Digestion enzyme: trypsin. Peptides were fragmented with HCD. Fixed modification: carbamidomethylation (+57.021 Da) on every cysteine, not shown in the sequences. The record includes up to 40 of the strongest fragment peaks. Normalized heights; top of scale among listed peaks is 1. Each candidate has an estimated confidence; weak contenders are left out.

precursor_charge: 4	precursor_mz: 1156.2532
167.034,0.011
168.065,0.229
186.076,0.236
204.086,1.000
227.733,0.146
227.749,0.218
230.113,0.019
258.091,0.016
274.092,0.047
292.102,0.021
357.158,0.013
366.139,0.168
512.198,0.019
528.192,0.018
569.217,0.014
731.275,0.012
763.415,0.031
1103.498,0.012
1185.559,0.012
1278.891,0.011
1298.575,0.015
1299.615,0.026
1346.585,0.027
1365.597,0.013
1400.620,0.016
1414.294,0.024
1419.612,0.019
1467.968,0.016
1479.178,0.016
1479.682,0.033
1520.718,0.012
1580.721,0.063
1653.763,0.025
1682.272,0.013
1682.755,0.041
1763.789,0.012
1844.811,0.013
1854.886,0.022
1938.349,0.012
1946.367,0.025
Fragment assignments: no assignments
Suggested sequence: no peptide assigned
Measured neutral mass: 4620.984 Da